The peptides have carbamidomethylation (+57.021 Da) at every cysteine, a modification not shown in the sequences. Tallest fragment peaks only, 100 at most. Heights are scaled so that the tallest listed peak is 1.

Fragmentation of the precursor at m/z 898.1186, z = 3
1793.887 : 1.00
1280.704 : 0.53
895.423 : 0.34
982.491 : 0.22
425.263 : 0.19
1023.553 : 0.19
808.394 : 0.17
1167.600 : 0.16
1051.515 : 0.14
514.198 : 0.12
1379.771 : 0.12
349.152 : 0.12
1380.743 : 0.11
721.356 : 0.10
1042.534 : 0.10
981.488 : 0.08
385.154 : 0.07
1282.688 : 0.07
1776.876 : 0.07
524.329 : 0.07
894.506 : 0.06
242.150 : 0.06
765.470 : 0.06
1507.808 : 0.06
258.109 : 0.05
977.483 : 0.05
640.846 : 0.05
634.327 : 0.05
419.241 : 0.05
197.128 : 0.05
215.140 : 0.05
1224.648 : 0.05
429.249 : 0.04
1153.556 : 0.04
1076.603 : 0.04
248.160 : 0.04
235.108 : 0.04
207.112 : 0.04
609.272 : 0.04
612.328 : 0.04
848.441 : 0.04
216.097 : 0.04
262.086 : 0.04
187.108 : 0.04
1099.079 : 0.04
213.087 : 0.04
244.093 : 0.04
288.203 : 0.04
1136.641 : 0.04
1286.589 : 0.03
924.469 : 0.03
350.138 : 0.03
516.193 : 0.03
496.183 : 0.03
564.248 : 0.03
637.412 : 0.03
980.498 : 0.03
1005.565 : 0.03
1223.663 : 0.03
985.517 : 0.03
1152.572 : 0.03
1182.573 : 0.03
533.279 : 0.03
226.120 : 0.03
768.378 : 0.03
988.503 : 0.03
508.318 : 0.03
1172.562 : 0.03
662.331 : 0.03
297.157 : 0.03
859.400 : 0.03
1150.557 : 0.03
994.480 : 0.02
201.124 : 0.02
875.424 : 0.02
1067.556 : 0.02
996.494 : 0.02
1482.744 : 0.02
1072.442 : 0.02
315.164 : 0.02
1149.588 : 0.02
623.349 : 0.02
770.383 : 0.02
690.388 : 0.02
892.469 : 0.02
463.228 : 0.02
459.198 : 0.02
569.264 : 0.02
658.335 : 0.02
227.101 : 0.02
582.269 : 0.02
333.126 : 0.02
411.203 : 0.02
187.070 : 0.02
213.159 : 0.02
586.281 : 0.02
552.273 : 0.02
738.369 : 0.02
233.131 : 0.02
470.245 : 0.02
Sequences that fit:
#1 YANM[+15.9949]LNGYQ[+0.9840]LQVGSLEEQLVHLR (tentative, 50%)
#2 YANM[+15.9949]LN[+0.9840]GYQLQVGSLEEQLVHLR (tentative, 45%)
Taxon: Danio rerio | Measured neutral mass: 2691.334 Da
Labelled peaks (first sequence): [(288.203, "y2"), (425.263, "y3"), (524.329, "y4"), (637.412, "y5"), (765.470, "y6"), (894.506, "y7"), (1023.553, "y8"), (1136.641, "y9"), (1223.663, "y10"), (1280.704, "y11"), (640.846, "y11++"), (1379.771, "y12"), (690.388, "y12++"), (1507.808, "y13"), (985.517, "y17++"), (1042.534, "y18++"), (1099.079, "y19++"), (235.108, "b2"), (349.152, "b3"), (496.183, "b4"), (609.272, "b5"), (1072.442, "b9"), (1005.565, "y8-H2O"), (207.112, "a2")]

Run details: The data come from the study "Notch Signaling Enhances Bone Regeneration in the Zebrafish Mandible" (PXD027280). Taxon: Danio rerio. Sample details: material: regenerating mandible tissue. Enzyme: trypsin. Measurements were performed with Q Exactive HF as the instrument. Multiply charged fragments may be listed at their singly charged m/z, since the data were charge-deconvoluted.